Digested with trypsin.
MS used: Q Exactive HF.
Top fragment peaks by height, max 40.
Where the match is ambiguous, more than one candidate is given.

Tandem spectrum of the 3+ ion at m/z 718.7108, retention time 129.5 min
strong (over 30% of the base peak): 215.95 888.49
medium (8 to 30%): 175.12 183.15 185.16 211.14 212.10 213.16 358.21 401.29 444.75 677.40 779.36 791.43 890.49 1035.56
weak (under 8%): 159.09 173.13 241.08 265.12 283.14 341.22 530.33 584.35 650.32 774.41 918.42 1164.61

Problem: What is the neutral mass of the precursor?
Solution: A neutral mass of 2153.111 Da follows from (m/z − 1.00728) × 3.

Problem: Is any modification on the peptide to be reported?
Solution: No, there is none to report.

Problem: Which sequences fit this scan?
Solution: {"VIQPLFYEEFPNFELIR": 0.99}

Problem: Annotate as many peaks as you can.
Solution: 888.49: y7, 185.16: a2, 677.40: y5, 175.12: y1, 791.43: y6, 1035.56: y8, 212.10: int PN, 213.16: b2, 183.15: int PL-CO, 211.14: int PL, 358.21: int PLF, 401.29: y3, 444.75: y7²⁺, 779.36: int PLFYEE, 650.32: int PLFYE, 774.41: y6-NH3, 1164.61: y9, 341.22: b3, 530.33: y4

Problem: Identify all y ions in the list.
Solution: y1, y3, y4, y5, y6, y7, y8 and y9.

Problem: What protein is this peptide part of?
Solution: DUF4071 domain-containing protein (SMU_606, Q8DV93), residues 34 to 50.

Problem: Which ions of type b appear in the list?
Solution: b2 and b3.

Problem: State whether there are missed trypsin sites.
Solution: The peptide contains none.